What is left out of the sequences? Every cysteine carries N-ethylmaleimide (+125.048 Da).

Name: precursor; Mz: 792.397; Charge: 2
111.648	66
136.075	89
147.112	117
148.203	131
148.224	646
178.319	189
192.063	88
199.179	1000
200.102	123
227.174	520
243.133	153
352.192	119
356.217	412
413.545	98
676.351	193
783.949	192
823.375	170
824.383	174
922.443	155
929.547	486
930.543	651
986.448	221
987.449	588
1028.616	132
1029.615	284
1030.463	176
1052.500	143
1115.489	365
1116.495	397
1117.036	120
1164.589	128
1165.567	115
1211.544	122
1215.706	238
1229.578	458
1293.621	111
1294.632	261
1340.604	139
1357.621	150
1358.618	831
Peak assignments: y1+ +K 147.11; y6+ 676.35; y7+ +M[Oxidation] 823.38; y8+ +Y 986.45; y9+ +E 1115.49; y11+ +EL 1357.62; b2+ +LI 227.17; b3+ +E 356.22; y8-CH4SO+ 922.44; y10-NH3+ 1211.54; y11-CH4SO+ 1293.62; y11-NH3+ 1340.60; a2+ 199.18; imm. Y 136.08; y7+ isotope 824.38; y9+ isotope 1116.50
Best candidate: LIELEYM[Oxidation]SVDDLK 0.99
Modifications: oxidation on M7
Elemental formula: C70H114N14O25S
Calculated monoisotopic mass: 1582.7800 Da
Bond coverage: 7 of 12

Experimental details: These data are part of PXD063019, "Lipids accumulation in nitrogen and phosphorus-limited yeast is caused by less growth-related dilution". Species listed for the study: Yarrowia lipolytica and Rhodotorula toruloides. Conditions of this sample: strain: IFO0880; material: cells; method: label-free data-dependent acquisition, Orbitrap Fusion Lumos. Digestion protease: trypsin. These are HCD spectra.